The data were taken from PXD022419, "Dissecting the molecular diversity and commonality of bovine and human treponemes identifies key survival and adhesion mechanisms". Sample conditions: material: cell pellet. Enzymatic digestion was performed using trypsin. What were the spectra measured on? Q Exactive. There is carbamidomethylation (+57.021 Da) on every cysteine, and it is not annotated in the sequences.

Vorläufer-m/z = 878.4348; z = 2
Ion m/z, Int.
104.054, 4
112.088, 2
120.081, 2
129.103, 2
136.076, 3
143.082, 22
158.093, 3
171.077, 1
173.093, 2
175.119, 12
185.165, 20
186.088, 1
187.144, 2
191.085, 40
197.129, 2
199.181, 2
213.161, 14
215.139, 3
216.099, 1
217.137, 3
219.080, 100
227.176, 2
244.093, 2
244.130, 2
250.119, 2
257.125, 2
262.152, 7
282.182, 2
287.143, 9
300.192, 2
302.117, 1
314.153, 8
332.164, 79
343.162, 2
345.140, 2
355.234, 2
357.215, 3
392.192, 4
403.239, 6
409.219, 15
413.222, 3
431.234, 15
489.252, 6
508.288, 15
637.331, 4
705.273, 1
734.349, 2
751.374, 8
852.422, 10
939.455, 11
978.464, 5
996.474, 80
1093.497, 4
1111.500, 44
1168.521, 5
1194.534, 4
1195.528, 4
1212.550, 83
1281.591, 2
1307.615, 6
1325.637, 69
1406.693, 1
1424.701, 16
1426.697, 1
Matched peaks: 175.12 is y1 +R, 262.15 is y2 +S, 409.22 is y3 +F, 508.29 is y4 +V, 637.33 is y5 +E, 751.37 is y6 +N, 852.42 is y7 +T, 939.46 is y8 +S, 996.47 is y9 +G, 1111.50 is y10 +D, 1212.55 is y11 +T, 1325.64 is y12 +L, 1424.70 is y13 +V, 219.08 is b2 +SM, 332.16 is b3 +L, 431.23 is b4 +V, 158.09 is y1-NH3, 392.19 is y3-NH3, 734.35 is y6-NH3, 978.46 is y9-H2O, 1093.50 is y10-H2O, 1194.53 is y11-H2O, 1195.53 is y11-NH3, 1307.62 is y12-H2O, 1406.69 is y13-H2O, 314.15 is b3-H2O, 413.22 is b4-H2O, 191.09 is a2, 403.24 is a4, 185.17 is internal LV-CO, 187.14 is internal LT-CO, 197.13 is internal LT-H2O, 213.16 is internal LV, 215.14 is internal LT, 216.10 is internal TN, 244.09 is internal NE, 343.16 is internal NEV, 345.14 is internal TNE, 104.05 is Imm-M, 112.09 is Imm-R-NH3, 120.08 is Imm-F
Plausible peptides:
1. SMLVLTDGSTNEVFSR (0.99)
Modifications: none
Elemental formula: C74H122N20O27S
Theoretical neutral mass: 1754.8509 Da
Error: +2.4 ppm
Cleavages seen: 14 of 15
Source protein: Microcystin LR degradation protein MlrC (HMPREF9195_01394, A0AA87NPS9)
Protein positions: 454-469
Measured neutral mass: 1754.855 Da
Order not fixed by the main ion series: S1-M2